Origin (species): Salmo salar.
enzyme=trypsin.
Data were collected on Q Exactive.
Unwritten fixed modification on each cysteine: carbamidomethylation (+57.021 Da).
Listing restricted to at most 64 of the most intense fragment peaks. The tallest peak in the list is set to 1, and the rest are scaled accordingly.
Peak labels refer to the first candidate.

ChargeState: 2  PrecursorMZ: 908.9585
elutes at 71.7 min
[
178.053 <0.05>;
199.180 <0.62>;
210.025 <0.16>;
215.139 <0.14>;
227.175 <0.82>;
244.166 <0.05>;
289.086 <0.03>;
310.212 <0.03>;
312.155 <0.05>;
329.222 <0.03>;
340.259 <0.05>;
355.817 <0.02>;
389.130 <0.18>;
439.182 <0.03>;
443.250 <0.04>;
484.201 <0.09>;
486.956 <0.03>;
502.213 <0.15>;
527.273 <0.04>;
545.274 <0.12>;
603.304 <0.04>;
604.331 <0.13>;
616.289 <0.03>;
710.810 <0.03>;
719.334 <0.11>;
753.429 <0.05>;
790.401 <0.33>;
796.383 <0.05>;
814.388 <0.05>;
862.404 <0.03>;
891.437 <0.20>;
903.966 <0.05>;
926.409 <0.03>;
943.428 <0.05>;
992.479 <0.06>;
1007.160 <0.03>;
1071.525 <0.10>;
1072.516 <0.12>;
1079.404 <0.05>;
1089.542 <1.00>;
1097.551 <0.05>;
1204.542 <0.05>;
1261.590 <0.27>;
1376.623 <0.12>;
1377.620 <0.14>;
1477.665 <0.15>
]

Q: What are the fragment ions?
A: 199.18 -> a2 | 215.14 -> internal-LT | 227.18 -> b2 | 340.26 -> b3 | 389.13 -> internal-TDGD | 443.25 -> internal-LLTD | 545.27 -> y10(2+) | 604.33 -> y5 | 790.40 -> y7 | 891.44 -> y8 | 992.48 -> y9 | 1071.53 -> y10-H2O | 1072.52 -> y10-NH3 | 1089.54 -> y10 | 1261.59 -> y12 | 1376.62 -> y13 | 1377.62 -> y13 13C | 1477.67 -> y14

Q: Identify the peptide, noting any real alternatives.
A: ILLTDGDPTTGETNLEK
Confidence in the match: almost certain